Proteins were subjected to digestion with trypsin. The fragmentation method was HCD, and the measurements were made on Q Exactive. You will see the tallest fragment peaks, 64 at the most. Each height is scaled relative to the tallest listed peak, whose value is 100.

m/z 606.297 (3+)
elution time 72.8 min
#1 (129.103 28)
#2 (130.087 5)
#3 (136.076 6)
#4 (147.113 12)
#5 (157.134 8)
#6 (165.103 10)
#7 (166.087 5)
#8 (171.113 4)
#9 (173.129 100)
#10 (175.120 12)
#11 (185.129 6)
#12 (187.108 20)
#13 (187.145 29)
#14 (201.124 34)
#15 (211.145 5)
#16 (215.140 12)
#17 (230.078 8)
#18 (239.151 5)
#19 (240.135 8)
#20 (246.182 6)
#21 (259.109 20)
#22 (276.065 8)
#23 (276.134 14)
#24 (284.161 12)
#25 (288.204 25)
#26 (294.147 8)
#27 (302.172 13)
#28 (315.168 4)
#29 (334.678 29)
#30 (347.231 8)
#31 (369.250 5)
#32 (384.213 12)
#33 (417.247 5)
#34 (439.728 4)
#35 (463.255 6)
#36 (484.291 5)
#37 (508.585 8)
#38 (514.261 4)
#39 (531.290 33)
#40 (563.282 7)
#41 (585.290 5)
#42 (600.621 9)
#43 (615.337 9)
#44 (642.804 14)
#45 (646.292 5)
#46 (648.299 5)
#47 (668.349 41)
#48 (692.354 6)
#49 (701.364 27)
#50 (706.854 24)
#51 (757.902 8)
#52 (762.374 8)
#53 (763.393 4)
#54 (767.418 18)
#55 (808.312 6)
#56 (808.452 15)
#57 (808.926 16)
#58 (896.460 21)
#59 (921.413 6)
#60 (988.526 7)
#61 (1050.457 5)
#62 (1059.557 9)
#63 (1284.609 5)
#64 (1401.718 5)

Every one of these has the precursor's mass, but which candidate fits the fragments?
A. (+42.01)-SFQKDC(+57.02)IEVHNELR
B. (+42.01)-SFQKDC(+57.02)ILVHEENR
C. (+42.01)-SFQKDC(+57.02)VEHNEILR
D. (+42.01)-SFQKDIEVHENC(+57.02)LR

Answer: A, (+42.01)-SFQKDC(+57.02)IEVHNELR.

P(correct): 99%
Identified fragments:
175.12 → y(1)+
259.11 → b(2)-H2O+
288.20 → y(2)+
334.68 → y(5)++
384.21 → y(6)++
417.25 → y(3)+
439.73 → y(7)-H2O++
514.26 → y(4)-NH3+
531.29 → y(4)+
563.28 → y(13)+++
585.29 → y(9)++
600.62 → precursor-NH3+++
642.80 → y(10)++
648.30 → b(5)+
668.35 → y(5)+
706.85 → y(11)++
762.37 → y(12)-NH3++
767.42 → y(6)+
896.46 → y(7)+
921.41 → b(7)+
1050.46 → b(8)+
1284.61 → y(10)+